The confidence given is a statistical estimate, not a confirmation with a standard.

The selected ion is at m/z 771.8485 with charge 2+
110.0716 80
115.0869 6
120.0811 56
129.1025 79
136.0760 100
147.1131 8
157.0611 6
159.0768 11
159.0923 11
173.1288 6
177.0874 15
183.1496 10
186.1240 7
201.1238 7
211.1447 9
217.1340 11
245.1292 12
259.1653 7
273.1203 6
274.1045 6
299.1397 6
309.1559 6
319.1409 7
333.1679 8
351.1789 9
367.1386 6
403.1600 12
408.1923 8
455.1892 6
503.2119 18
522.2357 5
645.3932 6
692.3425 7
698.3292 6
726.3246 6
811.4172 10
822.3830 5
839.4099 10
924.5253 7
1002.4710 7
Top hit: LPFYNGFYYSNSA
Confidence: probable, 90%
Modified residues: none | Formula: C75H95N15O21 | Monoisotopic mass: 1541.6827 Da | Precursor mass error: -0.2 ppm | Bond coverage: 5 of 12 | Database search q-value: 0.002 | Precursor neutral mass: 1541.682 Da | Residues the ladder does not order: L1-P2, F3-G6, Y9-N11, S12-A13
Peaks accounted for:
177.0874 → y2
211.1447 → b2
692.3425 → b6
839.4099 → b7
1002.4710 → b8
159.0768 → y2-H2O
273.1203 → y3-H2O
274.1045 → y3-NH3
822.3830 → b7-NH3
183.1496 → a2
811.4172 → a7
319.1409 → int NGF
408.1923 → int PFY
522.2357 → int PFYN
726.3246 → int PFYNGF
120.0811 → immonium F
136.0760 → immonium Y

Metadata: Sample species: Homo sapiens. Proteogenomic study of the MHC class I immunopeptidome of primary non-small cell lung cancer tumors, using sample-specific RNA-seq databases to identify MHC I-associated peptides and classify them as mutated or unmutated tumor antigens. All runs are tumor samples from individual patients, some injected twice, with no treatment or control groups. Sample details: material: lung tumor tissue; clinical group: non-small cell lung carcinoma; extract: MHC class I immunoprecipitation (W6/32), eluted peptides. Data were acquired on peptides that had not been treated with a protease. Mass spectrometer used: orbitrap.